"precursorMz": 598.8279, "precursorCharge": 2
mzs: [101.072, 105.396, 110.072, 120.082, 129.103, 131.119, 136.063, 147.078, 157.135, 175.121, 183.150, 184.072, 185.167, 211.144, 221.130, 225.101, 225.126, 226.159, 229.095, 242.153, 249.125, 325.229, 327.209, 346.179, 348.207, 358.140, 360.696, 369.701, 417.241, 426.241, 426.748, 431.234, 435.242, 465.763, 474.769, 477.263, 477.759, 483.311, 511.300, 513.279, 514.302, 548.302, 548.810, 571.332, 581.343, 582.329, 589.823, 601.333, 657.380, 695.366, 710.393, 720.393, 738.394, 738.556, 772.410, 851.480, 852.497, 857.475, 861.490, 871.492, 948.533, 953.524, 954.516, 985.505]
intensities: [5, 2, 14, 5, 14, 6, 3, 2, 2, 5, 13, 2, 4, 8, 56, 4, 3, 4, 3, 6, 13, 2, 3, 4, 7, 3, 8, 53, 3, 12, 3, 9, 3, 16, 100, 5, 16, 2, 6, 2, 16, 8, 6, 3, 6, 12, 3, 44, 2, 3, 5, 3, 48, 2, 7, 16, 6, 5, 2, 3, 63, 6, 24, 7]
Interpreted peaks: 514.302 = y4; 601.333 = y5; 738.394 = y6; 369.701 = y6++; 851.480 = y7; 426.241 = y7++; 948.533 = y8; 474.769 = y8++; 548.302 = y9++; 249.125 = b2; 346.179 = b3; 360.696 = y6-H2O++; 465.763 = y8-H2O++; 221.130 = a2; 589.823 = parent-H2O++; 183.150 = internal PL-CO; 211.144 = internal PL; 225.101 = internal HS; 348.207 = internal PLH; 110.072 = immonium H; 120.082 = immonium F
Likeliest peptide: TFPLHSPRIE (confidence 99%)
Elemental formula: C55H85N15O15
Calculated mass: 1195.6350 Da
Precursor mass error: +5.3 ppm
Bond coverage: 6 of 9
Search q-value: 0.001
Protein: Large ribosomal subunit protein bL19 (rplS, A0A1M6KV44)
Location: 72-81
Measured neutral mass: 1195.641 Da
Termini: one end was not made by the enzyme
Residues the ladder does not order: P7-E10

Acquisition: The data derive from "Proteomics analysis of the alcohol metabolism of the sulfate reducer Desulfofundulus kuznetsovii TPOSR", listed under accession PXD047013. Sample origin: Desulfofundulus sp. TPOSR. Sample details: strain: TPOSR (DSM 110707); genome: GCF_011393055.1; material: cells; time: mid-exponential phase. enzyme=trypsin. For these measurements the instrument was Orbitrap Exploris 480 and fragmentation was done by HCD.